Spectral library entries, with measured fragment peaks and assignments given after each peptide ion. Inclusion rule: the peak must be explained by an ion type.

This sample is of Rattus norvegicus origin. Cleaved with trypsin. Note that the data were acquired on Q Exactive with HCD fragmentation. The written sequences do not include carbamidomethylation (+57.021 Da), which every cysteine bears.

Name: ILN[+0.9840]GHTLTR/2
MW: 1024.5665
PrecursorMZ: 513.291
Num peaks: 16
158.092 53 y1-NH3
167.094 63 int(GH-CO)
175.119 539 y1
195.088 98 int(GH)
199.181 538 a2
227.177 81 b2
389.250 86 y3
400.202 163 y7++
456.748 126 y8++
490.298 150 y4
627.348 61 y5
684.378 202 y6
750.405 108 b7
782.382 71 y7-NH3
799.405 999 y7
912.492 181 y8
Confidence: near certain

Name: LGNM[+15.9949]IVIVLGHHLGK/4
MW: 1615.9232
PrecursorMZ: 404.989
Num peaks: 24
147.113 840 y1
204.134 377 y2
285.158 525 b3
308.172 156 int(LGH)
317.219 235 y3
319.107 231 int(GNM[+15.9949])
332.145 210 int(GHH)
368.194 117 b4-CH4SO
381.222 305 y7++
415.166 163 b4-NH3
430.757 223 y8++
432.192 985 b4
445.231 466 int(LGHH)
454.277 543 y4
481.275 245 b5-CH4SO
517.277 354 a5
528.244 246 b5-NH3
545.277 313 b5
591.340 238 y5
627.313 185 b6-NH3
644.341 192 b6
648.358 645 y6
761.442 999 y7
860.509 286 y8
Confidence: near certain

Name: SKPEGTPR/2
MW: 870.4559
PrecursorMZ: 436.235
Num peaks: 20
158.092 18 y1-NH3
175.119 69 y1
198.123 82 b2-H2O
199.108 94 b2-NH3
216.134 190 b2
227.102 54 int(PE)
255.146 44 y2-NH3
272.170 19 y2
284.123 10 int(PEG)
328.672 161 y6++
385.172 19 int(PEGT)
392.719 16 y7++
412.231 19 y4-H2O
413.217 13 y4-NH3
430.240 192 y4
541.269 15 y5-H2O
559.282 159 y5
638.323 50 y6-H2O
639.315 41 y6-NH3
656.335 999 y6
Confidence: near certain